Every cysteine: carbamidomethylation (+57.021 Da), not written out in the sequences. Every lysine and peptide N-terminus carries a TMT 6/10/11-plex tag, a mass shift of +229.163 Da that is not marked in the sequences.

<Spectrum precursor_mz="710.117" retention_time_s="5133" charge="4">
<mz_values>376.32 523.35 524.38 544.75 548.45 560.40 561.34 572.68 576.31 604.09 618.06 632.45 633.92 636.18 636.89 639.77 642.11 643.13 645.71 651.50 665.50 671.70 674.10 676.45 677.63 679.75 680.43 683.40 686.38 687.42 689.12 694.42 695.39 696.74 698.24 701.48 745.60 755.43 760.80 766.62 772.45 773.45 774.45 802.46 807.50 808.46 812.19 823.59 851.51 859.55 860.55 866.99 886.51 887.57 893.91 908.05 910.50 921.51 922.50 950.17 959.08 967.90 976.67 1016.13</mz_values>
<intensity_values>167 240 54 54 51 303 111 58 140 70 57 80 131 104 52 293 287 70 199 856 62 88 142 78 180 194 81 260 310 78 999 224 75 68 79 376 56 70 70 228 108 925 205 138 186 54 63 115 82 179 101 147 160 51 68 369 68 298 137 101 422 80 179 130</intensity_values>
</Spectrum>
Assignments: 376.32 = y1, 523.35 = y2, 686.38 = y3, 773.45 = y4, 886.51 = y5, 823.59 = y11(2+), 866.99 = y12(2+), 910.50 = y13(2+), 959.08 = y14(2+), 1016.13 = y15(2+), 694.42 = b4, 807.50 = b5, 921.51 = b6, 665.50 = b10(2+), 745.60 = b11(2+), 802.46 = b12(2+), 908.05 = b14(2+), 976.67 = b15(2+), 651.50 = b15(3+), 689.12 = b16(3+), 676.45 = b4-18, 524.38 = y2 M+1, 687.42 = y3 M+1, 695.39 = b4 M+1, 774.45 = y4 M+1, 808.46 = b5 M+1, 887.57 = y5 M+1, 922.50 = b6 M+1
Candidate: VTYTINPSSHCNPNHLSYFK, firm
Mods: only the fixed ones
Formula: C122[13C]8H195N31[15N]2O36S
Calculated monoisotopic mass: 2836.4372 Da
Cleavages seen: 15 of 19
Precursor neutral mass: 2836.439 Da
Residues the ladder does not order: V1-T4, P13-N14

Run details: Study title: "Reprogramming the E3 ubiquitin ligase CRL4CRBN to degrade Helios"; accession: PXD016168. The sample comes from Homo sapiens. Urea lysis, reduction/alkylation, methanol/chloroform precipitation, LysC/trypsin digestion, TMT 11-plex labelling, high-pH reversed-phase fractionation into 24 pooled fractions; nanoLC 190 min gradient on Orbitrap Fusion Lumos. The protein sample was treated with trypsin for digestion. Acquisition: CID on Orbitrap Fusion Lumos. MS2 resolution: low (0.5 m/z tolerance).